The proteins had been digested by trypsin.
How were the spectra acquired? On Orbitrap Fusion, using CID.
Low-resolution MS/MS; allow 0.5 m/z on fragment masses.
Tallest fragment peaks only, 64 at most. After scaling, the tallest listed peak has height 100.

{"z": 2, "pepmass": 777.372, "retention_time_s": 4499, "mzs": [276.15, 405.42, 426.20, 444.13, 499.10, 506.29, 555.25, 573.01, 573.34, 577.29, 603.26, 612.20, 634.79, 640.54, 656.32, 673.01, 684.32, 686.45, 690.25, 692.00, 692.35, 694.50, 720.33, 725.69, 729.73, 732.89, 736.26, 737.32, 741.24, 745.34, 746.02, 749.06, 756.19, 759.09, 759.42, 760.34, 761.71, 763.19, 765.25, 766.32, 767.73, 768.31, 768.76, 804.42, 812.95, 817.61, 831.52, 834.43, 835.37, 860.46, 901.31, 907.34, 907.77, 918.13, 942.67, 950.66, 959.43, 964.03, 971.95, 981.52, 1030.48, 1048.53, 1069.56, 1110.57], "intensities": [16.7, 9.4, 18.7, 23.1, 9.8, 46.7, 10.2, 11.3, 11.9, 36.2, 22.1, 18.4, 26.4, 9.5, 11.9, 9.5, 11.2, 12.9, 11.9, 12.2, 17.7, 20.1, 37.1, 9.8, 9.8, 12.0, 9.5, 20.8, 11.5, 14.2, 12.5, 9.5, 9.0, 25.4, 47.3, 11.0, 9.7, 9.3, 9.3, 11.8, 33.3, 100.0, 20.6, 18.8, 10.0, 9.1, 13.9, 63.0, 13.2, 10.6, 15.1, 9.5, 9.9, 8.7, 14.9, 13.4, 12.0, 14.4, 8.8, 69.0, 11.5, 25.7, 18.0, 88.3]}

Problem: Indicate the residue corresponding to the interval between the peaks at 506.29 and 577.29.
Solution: A difference of 71.00 is observed; it matches alanine (A), residue mass 71.04.

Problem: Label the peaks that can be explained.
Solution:
| m/z | ion |
|---|---|
| 276.15 | y2 |
| 426.20 | b5-H2O |
| 444.13 | b5 |
| 506.29 | y4 |
| 555.25 | b6-H2O |
| 573.34 | b6 |
| 577.29 | y5 |
| 690.25 | y6 |
| 720.33 | b7 |
| 759.42 | b8-H2O or y7-H2O |
| 768.31 | p-H2O^2 |
| 834.43 | y8 |
| 835.37 | y8+i |
| 959.43 | b10-H2O |
| 981.52 | y9 |
| 1030.48 | b11-H2O |
| 1048.53 | b11 |
| 1110.57 | y10 |

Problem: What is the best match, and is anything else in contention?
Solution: ATDGVEFGSIATETR (very high)

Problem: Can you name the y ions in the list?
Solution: y2, y4, y5, y6, y8, y9 and y10.

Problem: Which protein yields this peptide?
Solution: Uncharacterized protein (AB1Y20_004159, A0AB34J8C4), residues 91 to 105.

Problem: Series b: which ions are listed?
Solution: b5, b6, b7 and b11.

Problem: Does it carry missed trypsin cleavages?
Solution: Missed sites: 0.